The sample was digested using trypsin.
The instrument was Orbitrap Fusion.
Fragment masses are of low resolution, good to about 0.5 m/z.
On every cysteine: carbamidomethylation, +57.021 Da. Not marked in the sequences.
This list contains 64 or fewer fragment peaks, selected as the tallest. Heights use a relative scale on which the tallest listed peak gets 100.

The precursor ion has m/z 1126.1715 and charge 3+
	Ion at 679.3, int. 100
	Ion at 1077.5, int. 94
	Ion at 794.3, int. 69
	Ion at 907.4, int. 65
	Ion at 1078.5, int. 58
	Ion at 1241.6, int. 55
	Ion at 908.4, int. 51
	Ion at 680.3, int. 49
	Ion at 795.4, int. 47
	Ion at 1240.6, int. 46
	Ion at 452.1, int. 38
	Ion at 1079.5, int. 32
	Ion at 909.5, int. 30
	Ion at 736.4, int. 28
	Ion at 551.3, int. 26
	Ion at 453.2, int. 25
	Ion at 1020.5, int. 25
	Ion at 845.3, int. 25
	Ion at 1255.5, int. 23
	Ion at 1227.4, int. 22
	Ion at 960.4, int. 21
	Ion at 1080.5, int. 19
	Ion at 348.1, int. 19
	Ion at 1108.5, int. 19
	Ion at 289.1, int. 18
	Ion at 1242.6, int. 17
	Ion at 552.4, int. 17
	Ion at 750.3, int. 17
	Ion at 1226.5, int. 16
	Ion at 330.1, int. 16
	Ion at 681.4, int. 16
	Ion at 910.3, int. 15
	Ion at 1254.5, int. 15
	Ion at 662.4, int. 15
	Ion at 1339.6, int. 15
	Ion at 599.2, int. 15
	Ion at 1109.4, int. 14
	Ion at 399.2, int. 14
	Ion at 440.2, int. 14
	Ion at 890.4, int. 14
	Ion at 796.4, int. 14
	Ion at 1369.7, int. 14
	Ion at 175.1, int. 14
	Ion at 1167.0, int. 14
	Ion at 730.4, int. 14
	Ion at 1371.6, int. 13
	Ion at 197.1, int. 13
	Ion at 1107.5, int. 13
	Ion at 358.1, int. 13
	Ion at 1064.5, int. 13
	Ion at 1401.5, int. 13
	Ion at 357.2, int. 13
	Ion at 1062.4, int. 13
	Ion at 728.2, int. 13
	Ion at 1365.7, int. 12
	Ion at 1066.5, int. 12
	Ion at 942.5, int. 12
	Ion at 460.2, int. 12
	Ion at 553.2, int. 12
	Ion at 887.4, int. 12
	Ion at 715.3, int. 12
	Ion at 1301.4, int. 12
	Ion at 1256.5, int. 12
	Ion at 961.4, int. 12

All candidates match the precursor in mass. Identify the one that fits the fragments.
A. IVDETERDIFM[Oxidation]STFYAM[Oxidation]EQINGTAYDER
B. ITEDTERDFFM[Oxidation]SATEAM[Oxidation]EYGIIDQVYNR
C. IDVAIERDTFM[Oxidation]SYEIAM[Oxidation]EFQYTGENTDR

ITEDTERDFFM[Oxidation]SATEAM[Oxidation]EYGIIDQVYNR, candidate B. Matched b and y ion counts: 5 for A, 18 for B and 5 for C.

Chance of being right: 99%
Labelled peaks: y1 175.1 | b2-H2O 197.1 | y2 289.1 | y3 452.1 | y4 551.3 | y5 679.3 | y5 isotope 680.3 | y6 794.3 | b7 845.3 | y7-NH3 890.4 | y7 907.4 | b8 960.4 | b8 isotope 961.4 | y8 1020.5 | y18++ 1062.4 | y9 1077.5 | y9 isotope 1078.5 | b9 1107.5 | a10 or b21-H2O++ 1226.5 | y10 1240.6 | b10 1254.5 | y11 1369.7 | b11 1401.5